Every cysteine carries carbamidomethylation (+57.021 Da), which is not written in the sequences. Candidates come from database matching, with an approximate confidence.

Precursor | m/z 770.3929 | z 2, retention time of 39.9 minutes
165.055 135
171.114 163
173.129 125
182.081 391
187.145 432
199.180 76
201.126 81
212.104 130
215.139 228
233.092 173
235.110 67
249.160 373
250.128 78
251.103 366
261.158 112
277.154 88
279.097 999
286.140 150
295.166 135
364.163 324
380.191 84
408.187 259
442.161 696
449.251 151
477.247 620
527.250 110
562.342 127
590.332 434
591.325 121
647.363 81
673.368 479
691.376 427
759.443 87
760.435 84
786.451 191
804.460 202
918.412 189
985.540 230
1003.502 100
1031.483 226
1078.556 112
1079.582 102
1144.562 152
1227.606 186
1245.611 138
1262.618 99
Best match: YDYIPEHLITLY - 99%
Modifications: none
Share of listed intensity explained: 56%
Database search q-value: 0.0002
Measured neutral mass: 1538.771 Da
Order not fixed by the main ion series: Y1-D2, P5-E6
Fragment ions: 182.081 y1; 251.103 a2; 277.154 y2-H2O; 279.097 b2; 295.166 y2; 364.163 int(PEH); 380.191 int(EHL); 442.161 b3; 477.247 int(IPEH); 590.332 int(PEHLI); 691.376 int(PEHLIT); 759.443 y6; 918.412 b7; 985.540 y8; 1031.483 b8; 1144.562 b9; 1227.606 b10-H2O; 1245.611 b10

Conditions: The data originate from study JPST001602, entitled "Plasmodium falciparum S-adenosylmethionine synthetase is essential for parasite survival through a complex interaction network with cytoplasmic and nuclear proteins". Experimental condition: organism: Plasmodium falciparum; strain: NF54; extract: streptavidin pull-down of biotinylated proteins; method: nanoLC-MS/MS Orbitrap Exploris 480 DDA positive mode. The digest was prepared with trypsin. Precursor fragmentation: HCD.